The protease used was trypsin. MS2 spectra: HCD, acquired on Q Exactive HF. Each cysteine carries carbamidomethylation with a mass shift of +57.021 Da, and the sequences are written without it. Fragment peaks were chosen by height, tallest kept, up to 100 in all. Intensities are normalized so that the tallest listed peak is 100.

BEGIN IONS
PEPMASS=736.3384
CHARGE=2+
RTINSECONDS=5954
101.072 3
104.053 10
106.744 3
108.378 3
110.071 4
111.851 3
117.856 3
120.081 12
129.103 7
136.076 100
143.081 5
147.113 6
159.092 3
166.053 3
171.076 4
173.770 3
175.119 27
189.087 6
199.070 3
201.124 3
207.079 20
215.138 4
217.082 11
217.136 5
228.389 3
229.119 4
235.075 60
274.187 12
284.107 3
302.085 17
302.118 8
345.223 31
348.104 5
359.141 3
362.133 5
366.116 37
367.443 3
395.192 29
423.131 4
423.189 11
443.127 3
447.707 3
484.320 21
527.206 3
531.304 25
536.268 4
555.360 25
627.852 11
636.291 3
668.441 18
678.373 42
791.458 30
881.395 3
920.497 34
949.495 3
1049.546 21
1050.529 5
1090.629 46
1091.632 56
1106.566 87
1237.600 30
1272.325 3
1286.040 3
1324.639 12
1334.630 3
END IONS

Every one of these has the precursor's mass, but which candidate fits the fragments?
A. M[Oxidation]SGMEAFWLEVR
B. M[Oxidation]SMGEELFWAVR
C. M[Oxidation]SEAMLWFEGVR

Best fit: B
Counting the matched b and y ions gives 8 for A, 14 for B and 5 for C.

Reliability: near certain
Fragment matches:
* 104.053 = M immonium
* 120.081 = F immonium
* 159.092 = W immonium
* 171.076 = b2-CH4SO
* 175.119 = y1
* 207.079 = a2
* 235.075 = b2
* 274.187 = y2
* 302.118 = b3-CH4SO
* 345.223 = y3
* 348.104 = b3-H2O
* 359.141 = b4-CH4SO
* 366.116 = b3
* 423.131 = b4
* 531.304 = y4
* 678.373 = y5
* 791.458 = y6
* 920.497 = y7
* 1049.546 = y8
* 1106.566 = y9
* 1237.600 = y10
* 1324.639 = y11